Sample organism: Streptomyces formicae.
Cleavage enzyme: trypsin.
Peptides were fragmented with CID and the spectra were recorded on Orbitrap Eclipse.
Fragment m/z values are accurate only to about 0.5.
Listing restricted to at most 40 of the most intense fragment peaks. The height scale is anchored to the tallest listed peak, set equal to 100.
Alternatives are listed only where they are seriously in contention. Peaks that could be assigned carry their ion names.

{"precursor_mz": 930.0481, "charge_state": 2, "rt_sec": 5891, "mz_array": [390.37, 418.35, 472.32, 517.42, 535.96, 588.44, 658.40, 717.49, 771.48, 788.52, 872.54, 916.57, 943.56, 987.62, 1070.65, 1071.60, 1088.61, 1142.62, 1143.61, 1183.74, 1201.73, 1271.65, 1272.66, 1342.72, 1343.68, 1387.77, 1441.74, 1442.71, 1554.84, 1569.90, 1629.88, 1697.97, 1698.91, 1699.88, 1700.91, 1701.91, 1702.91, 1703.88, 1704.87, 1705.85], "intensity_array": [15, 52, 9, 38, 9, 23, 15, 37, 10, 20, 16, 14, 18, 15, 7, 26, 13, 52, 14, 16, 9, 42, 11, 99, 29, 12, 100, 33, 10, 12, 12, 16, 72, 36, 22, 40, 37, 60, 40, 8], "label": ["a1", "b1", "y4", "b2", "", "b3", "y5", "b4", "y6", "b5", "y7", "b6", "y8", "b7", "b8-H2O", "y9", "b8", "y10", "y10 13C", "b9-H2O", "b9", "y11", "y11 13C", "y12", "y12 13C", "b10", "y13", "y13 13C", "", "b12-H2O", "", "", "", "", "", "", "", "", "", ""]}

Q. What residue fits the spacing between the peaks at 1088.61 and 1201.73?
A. A difference of 113.12 is observed; it matches leucine or isoleucine (L/I), residue mass 113.08.

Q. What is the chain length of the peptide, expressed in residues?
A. Residue count: 14.

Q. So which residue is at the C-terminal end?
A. That is arginine (R).

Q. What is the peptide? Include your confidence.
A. (tmtpro)-LVAEAQATLWSLPR
P(correct): 90%

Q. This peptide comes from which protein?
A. TolB protein (KY5_0227c, A0A291Q171), residues 67 to 80.

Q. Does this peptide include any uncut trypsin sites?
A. None present.

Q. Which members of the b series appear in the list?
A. b1, b2, b3, b4, b5, b6, b7, b8, b9 and b10.